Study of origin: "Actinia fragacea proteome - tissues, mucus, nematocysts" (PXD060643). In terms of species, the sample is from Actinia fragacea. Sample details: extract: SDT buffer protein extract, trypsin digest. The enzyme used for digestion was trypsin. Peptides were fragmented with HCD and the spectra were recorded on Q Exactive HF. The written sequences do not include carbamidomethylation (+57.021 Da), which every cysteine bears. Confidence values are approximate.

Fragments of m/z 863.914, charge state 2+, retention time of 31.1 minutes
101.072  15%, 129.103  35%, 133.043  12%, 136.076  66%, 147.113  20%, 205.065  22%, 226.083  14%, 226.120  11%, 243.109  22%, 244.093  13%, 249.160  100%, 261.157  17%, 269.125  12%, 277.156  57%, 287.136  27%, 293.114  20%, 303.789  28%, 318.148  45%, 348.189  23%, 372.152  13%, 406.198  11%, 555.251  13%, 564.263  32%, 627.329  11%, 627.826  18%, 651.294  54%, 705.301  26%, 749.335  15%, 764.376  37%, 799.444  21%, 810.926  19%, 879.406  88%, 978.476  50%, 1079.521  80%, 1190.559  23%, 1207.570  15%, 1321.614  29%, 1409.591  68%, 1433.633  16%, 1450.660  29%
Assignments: 147.11 [y1 +K]; 261.16 [y2 +N]; 348.19 [y3 +S]; 564.26 [y5 +SE]; 651.29 [y6 +S]; 764.38 [y7 +L]; 879.41 [y8 +D]; 978.48 [y9 +V]; 1079.52 [y10 +T]; 1207.57 [y11 +Q]; 1321.61 [y12 +N]; 1450.66 [y13 +E]; 277.16 [b2 +IY]; 406.20 [b3 +E]; 749.34 [b6 +NQT]; 129.10 [y1-H2O]; 1190.56 [y11-NH3]; 1433.63 [y13-NH3]; 249.16 [a2]; 226.08 [int EN-H2O]; 243.11 [int NQ]; 244.09 [int EN]; 293.11 [int YE]; 372.15 [int ENQ]; 101.07 [imm Q]; 136.08 [imm Y]
Sequence: IYENQTVDLSSESNK (almost certain, 99%)
Matched intensity: 73%
Cleavages seen: 12 of 14
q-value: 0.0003
Measured neutral mass: 1725.813 Da
Order taken from the database: I1-Y2, S11-E12